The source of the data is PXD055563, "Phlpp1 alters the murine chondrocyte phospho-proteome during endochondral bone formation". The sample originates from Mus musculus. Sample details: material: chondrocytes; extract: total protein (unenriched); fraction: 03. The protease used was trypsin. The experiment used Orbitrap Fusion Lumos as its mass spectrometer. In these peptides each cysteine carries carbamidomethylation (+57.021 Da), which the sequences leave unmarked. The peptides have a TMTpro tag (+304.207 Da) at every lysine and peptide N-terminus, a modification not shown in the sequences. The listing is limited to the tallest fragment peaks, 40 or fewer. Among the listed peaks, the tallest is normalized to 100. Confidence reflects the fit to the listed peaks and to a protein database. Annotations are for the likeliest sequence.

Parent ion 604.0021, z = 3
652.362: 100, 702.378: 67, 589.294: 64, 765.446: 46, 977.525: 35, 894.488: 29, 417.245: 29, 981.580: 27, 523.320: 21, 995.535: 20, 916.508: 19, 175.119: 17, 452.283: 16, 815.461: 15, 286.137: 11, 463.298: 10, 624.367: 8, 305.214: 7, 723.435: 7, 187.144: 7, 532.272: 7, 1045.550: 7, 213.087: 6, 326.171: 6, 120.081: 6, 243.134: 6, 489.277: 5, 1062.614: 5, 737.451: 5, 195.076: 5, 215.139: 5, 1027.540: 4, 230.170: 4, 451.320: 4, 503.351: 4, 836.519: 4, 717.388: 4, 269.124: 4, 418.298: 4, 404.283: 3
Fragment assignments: 175.119 [y1 +R]; 417.245 [y3 +IE]; 532.272 [y4 +D]; 589.294 [y5 +G]; 702.378 [y6 +L]; 815.461 [y7 +I]; 916.508 [y8 +T]; 1045.550 [y9 +E]; 452.283 [b1 +F]; 523.320 [b2 +A]; 652.362 [b3 +E]; 765.446 [b4 +L]; 894.488 [b5 +E]; 995.535 [b6 +T]; 1027.540 [y9-H2O]; 977.525 [b6-H2O]; 624.367 [a3]; 737.451 [a4]; 187.144 [internal-TI-CO]; 215.139 [internal-TI]; 243.134 [internal-EL]; 120.081 [F immonium]; 305.214 [whole tag]
Best match: FAELETILGDIER
Confidence in the match: firm
Alternatives: -
Formula: C75[13C]7H133N17[15N]2O26 | Calculated mass: 1808.9845 Da | Precursor mass error: +0.0 ppm | Matched intensity: 83% | Cleavages seen: 11 of 12 | Source protein: Crooked neck-like protein 1 (Crnkl1, P63154) | Protein's organism: Mus musculus | Stretches of unproven order: I11-E12